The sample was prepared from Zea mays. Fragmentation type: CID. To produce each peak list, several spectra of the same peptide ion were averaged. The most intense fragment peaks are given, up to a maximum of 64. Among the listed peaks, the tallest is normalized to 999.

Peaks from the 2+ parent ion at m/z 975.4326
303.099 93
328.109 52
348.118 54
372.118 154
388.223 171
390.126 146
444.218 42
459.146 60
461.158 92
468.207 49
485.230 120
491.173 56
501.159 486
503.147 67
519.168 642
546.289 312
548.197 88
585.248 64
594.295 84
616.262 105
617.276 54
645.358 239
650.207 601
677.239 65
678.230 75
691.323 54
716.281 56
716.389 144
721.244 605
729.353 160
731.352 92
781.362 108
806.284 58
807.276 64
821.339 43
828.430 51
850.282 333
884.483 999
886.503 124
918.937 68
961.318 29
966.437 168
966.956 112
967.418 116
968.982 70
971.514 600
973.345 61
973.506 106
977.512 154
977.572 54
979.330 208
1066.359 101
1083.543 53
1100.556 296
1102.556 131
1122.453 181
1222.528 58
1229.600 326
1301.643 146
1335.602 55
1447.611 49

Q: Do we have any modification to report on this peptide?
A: Yes. On the peptide: acetylation on the N-terminus.

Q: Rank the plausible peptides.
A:
  [+42.0106]-MESEMAEESPAAVSAAAAR (high)

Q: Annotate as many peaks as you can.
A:
- 388.223: y4
- 546.289: y6
- 645.358: y7
- 716.389: y8
- 884.483: y10
- 971.514: y11
- 1100.556: y12
- 1229.600: y13
- 303.099: b2
- 390.126: b3
- 519.168: b4
- 650.207: b5
- 721.244: b6
- 850.282: b7
- 979.330: b8
- 1066.359: b9
- 1083.543: y12-NH3
- 372.118: b3-H2O
- 501.159: b4-H2O
- 961.318: b8-H2O
- 491.173: a4
- 348.118: internal-SEM
- 461.158: internal-EMAE